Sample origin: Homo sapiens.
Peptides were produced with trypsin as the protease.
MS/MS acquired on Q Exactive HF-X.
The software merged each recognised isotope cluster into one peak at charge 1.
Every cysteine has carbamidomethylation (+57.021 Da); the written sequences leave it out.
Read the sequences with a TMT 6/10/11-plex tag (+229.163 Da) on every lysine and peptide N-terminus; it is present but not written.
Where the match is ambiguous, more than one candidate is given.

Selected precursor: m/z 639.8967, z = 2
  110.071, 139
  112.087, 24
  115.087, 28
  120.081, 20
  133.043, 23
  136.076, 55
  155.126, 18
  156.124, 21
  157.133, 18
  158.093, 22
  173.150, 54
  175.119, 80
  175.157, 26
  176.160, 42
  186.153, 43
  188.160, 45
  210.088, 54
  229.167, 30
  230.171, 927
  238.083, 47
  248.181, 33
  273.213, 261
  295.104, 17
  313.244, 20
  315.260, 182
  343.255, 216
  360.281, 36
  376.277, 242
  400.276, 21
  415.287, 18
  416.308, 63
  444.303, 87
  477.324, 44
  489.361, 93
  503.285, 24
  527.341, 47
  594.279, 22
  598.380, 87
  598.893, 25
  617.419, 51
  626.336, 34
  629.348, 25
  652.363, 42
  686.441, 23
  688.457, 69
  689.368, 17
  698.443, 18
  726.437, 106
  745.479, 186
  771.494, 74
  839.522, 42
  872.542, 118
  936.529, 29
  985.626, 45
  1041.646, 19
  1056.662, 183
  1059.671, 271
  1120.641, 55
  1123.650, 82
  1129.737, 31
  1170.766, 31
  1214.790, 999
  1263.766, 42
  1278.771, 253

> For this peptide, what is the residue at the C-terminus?
The residue is lysine (K).

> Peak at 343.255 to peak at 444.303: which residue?
The difference is 101.048, which corresponds to threonine (T), residue mass 101.048.

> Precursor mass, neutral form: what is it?
M = (m/z − 1.00728) × 2 = 1277.779 Da.

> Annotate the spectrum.
376.28 (y1+ +K) | 489.36 (y2+ +L) | 617.42 (y3+ +Q) | 688.46 (y4+ +A) | 343.26 (b1+ +L) | 444.30 (b2+ +T) | 771.49 (y5-CH4SO+) | 872.54 (y6-CH4SO+) | 527.34 (b3-CH4SO+) | 598.38 (b4-CH4SO+) | 726.44 (b5-CH4SO+) | 839.52 (b6-CH4SO+) | 315.26 (a1+) | 416.31 (a2+) | 230.17 (whole tag)

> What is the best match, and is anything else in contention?
1. LTM(+15.99)AQLK: secure

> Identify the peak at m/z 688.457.
The ion at m/z 688.457 is y4+, corresponding to the last 4 residues (AQLK), charge 1+.

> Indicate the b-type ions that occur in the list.
b1 and b2.

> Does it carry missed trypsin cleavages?
Missed sites: 0.